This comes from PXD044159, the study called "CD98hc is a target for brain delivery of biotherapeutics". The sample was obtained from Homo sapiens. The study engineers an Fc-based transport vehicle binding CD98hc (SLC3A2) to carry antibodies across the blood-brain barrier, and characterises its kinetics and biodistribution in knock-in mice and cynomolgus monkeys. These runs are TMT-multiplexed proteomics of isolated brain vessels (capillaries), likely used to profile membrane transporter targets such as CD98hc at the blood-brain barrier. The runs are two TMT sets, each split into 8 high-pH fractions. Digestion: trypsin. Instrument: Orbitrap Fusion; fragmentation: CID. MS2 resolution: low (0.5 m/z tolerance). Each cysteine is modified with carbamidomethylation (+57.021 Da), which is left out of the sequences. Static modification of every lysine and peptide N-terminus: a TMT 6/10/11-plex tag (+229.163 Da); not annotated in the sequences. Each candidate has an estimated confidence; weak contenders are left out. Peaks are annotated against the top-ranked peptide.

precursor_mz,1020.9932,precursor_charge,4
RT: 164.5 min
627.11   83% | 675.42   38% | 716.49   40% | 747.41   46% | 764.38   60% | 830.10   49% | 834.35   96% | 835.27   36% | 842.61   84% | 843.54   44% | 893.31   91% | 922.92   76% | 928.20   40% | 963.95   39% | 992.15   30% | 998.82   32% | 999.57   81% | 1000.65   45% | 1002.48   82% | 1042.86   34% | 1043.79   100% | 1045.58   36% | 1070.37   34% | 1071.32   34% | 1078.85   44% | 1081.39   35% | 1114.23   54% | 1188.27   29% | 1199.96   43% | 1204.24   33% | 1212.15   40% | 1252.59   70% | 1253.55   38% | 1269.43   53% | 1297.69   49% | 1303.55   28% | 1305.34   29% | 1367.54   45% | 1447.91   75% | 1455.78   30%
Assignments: y6 764.38, y7 893.31, y10 1252.59, y18++ 998.82, y22++ 1212.15, b5 747.41, b6 834.35, b8 1002.48, b11 1303.55, b18++ 1042.86, b19++ 1078.85, b20++ 1114.23, b22++ 1199.96, b6 M+1 835.27, y10 M+1 1253.55
Match: IADAFSPASVDNQLNAQLAAGNPGYNPYVECQDSVR
Estimated probability: 90%
Lower-ranked matches: none in contention
Mods: only the fixed ones | Share of listed intensity explained: 39% | Backbone bonds with an ion: 12 of 35 | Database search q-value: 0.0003 | Taxon: Homo sapiens